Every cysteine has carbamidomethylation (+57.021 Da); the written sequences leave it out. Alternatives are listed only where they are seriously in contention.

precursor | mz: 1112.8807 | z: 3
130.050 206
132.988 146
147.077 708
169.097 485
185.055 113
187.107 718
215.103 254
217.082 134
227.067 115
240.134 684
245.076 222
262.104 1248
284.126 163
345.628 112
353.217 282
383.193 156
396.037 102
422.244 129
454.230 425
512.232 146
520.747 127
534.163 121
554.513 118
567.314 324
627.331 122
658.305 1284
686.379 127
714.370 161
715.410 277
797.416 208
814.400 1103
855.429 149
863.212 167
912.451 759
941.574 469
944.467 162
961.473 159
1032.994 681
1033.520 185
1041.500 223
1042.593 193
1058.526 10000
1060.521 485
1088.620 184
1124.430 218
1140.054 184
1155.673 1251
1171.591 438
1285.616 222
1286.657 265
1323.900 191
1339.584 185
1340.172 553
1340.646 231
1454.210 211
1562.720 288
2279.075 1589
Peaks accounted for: y1 +Q = 147.077, y2 +D = 262.104, y6 = 658.305, y7 +R = 814.400, y8 +F = 961.473, y9 +P = 1058.526, b2 +DV = 215.103, b4 +PA = 383.193, b5 +A = 454.230, b6 +L = 567.314, b10 = 1042.593, b11 +L = 1155.673, b21 = 2279.075, b21++ = 1140.054, b24++ +PFR = 1340.172, y1-NH3 = 130.050, y2-NH3 = 245.076, y9-NH3 = 1041.500, a2 = 187.107, internal PA = 169.097, internal TD = 217.082, internal PAA = 240.134, internal PEG = 284.126, internal PAAL = 353.217, internal PEGLD = 512.232
Candidate: DVPAALFSKLLFTDDSDSENLPFRPEGLDQ (high)
Mods: none | Formula: C149H226N36O51 | Share of listed intensity explained: 75% | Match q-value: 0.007 | Organism: Mus musculus | Observed mass: 3335.620 Da | Peptide ends: one end was not made by the enzyme | Order not shown by the fragments: D1-V2, P3-A4, F7-L10, F12-L21, P25-L28

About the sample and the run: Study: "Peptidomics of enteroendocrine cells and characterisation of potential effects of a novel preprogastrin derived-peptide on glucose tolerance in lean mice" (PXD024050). The material is from Mus musculus. Peptides were produced with trypsin as the protease. The instrument was Q Exactive.